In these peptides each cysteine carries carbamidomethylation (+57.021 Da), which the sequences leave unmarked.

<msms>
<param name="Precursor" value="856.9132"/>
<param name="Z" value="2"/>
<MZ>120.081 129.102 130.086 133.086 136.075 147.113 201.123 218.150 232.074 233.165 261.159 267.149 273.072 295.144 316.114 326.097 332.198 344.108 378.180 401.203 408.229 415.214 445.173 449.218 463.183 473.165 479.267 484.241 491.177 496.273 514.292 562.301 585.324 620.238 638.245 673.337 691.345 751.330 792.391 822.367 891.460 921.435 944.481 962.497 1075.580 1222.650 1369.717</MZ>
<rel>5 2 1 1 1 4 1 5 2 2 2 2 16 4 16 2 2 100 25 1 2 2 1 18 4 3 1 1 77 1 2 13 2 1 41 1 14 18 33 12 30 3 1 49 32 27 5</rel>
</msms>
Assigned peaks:
344.108	b3
491.177	b4
962.497	y9
638.245	b5
792.391	y7
1075.580	y10
891.460	y8
1222.650	y11
378.180	y3
449.218	y4
751.330	b6
273.072	b2
316.114	a3
691.345	y6
562.301	y5
822.367	b7
120.081	immonium F
1369.717	y12
218.150	y2
463.183	a4
147.113	y1
295.144	internal FF
473.165	b4-H2O
921.435	b8
267.149	internal FF-CO
408.229	internal FFL
332.198	internal FLA
326.097	b3-H2O
232.074	internal AC
129.102	y1-H2O
261.159	internal FL
233.165	internal FL-CO
130.086	y1-NH3
944.481	y9-H2O
673.337	y6-H2O
620.238	b5-H2O
201.123	y2-NH3
401.203	internal AVTE
479.267	internal AFFL
Shortlist:
1) [Formyl]-EDAFFLAVTELACAK | fairly confident
Elemental formula: C77H117N17O25S
Monoisotopic mass: 1711.8127 Da
Mass error: -0.5 ppm
Bond coverage: 13 of 14
Residues whose order the peaks leave open: E1-D2

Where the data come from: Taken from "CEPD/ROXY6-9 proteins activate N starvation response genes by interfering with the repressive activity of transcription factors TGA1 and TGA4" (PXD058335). Organism: Arabidopsis thaliana. Sample details: strain: Col-0; material: root; treatment: biotin 150 µM, 1 h; extract: streptavidin pull-down of biotinylated proteins. Enzyme: trypsin. The instrument in this experiment was Q Exactive HF. Fragments with a clear isotope pattern were recalculated as singly charged ions.